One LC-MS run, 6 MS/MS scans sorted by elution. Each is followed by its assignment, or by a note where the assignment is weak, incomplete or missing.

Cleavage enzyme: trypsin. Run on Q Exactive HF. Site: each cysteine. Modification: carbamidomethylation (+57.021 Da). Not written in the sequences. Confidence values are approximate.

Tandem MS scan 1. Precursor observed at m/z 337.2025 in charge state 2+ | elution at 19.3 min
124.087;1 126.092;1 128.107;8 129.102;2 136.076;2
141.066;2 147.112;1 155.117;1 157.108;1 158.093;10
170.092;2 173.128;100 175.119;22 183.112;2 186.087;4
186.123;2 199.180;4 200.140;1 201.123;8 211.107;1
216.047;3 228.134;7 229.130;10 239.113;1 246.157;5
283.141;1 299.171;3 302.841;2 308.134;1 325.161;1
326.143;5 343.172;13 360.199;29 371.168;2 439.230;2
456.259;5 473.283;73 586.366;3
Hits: {"SIVGAAR": "toss-up"}
Peaks accounted for:
ion	m/z
y1-H2O	157.108
y1-NH3	158.093
a2	173.128
y1	175.119
b2-H2O	183.112
b2	201.123
int(VGA)	228.134
y2-NH3	229.130
y2	246.157
int(VGAA)	299.171
y5-NH3	456.259
y5	473.283
y6	586.366

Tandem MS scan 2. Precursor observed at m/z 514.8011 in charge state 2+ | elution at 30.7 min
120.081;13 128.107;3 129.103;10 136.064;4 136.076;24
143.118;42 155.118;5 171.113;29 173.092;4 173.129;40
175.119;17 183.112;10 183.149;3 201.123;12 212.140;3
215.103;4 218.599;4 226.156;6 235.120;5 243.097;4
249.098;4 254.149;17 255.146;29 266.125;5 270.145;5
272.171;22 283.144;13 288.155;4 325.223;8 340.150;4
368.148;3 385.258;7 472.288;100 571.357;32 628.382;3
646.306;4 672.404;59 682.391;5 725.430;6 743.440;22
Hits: {"GPVFRSLPR": "likely"}
Peaks accounted for:
ion	m/z
imm(F)	120.081
y1	175.119
a3	226.156
b3	254.149
y2-NH3	255.146
y2	272.171
y3	385.258
y4	472.288
y5	628.382

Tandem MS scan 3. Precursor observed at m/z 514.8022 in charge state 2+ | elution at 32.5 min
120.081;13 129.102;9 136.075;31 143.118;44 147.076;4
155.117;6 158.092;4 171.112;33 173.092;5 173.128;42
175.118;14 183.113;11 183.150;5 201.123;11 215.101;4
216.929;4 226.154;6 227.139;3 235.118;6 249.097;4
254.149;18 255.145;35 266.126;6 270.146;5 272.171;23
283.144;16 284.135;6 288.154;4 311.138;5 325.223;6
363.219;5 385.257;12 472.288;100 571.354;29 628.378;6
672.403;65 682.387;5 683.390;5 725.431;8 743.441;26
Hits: {"GPVFRSLPR": "very likely"}
Peaks accounted for:
ion	m/z
imm(F)	120.081
y1-NH3	158.092
y1	175.118
a3	226.154
b3	254.149
y2-NH3	255.145
y2	272.171
y3	385.257
y4	472.288
y5	628.378

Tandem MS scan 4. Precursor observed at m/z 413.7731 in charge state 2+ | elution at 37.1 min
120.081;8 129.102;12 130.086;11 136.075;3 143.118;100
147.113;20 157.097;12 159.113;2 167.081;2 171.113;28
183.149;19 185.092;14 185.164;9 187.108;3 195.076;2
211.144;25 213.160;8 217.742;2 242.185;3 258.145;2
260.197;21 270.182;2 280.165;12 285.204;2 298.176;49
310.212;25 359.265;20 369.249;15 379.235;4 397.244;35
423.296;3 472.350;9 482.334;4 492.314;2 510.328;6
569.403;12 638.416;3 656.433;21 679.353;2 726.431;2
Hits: {"(ac)-KPSLVLK": "toss-up", "K(ac)PSLVLK": "long shot", "(ac)-KSPLVLK": "long shot"}
Peaks accounted for, assuming the first:
ion	m/z
y1-H2O	129.102
y1-NH3	130.086
a1	143.118
y1	147.113
int(PS-CO)	157.097
int(PS-H2O)	167.081
b1	171.113
int(PS)	185.092
int(LV-CO)	185.164
int(LV)	213.160
y2-H2O	242.185
y2	260.197
int(PSL-H2O)	280.165
int(PSL)	298.176
y3	359.265
int(PSLV)	397.244
y4	472.350
int(PSLVL)	510.328
y6	656.433

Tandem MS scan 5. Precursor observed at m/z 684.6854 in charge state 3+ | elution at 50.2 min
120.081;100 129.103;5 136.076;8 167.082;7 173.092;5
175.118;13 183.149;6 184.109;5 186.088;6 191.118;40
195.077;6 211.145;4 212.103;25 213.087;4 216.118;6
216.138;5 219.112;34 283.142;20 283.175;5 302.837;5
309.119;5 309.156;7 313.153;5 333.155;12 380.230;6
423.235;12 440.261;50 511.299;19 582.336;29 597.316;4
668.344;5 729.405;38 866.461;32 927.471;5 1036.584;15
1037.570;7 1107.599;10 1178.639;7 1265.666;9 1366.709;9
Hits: {"FANPNAATSAAGIHFAAPPAR": "near certain"}
Peaks accounted for:
ion	m/z
imm(F)	120.081
int(AT)	173.092
y1	175.118
int(NP-CO)	184.109
int(AN)	186.088
a2	191.118
int(NP)	212.103
b2	219.112
int(ANP)	283.142
b3	333.155
y4-NH3	423.235
y4	440.261
y5	511.299
y6	582.336
y7	729.405
y8	866.461
y11	1107.599
y12	1178.639
y13	1265.666
y14	1366.709

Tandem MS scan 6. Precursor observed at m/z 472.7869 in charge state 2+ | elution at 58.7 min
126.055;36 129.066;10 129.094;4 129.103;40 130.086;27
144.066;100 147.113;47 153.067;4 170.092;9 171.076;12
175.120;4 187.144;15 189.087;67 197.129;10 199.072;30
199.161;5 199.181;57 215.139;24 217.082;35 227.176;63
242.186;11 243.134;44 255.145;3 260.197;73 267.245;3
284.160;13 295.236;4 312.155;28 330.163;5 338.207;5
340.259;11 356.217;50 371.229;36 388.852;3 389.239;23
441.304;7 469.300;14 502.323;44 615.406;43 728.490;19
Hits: {"DTLLLELK": "near certain"}
Peaks accounted for:
ion	m/z
y1-H2O	129.103
y1-NH3	130.086
y1	147.113
int(TL-CO)	187.144
a2	189.087
int(TL-H2O)	197.129
b2-H2O	199.072
int(LL-CO)	199.181
int(TL)	215.139
b2	217.082
int(LL)	227.176
y2-H2O	242.186
int(LE)	243.134
y2	260.197
b3-H2O	312.155
b3	330.163
int(LLE-H2O)	338.207
int(LLL)	340.259
int(LLE)	356.217
y3-H2O	371.229
y3	389.239
int(TLLL)	441.304
int(LLLE)	469.300
y4	502.323
y5	615.406
y6	728.490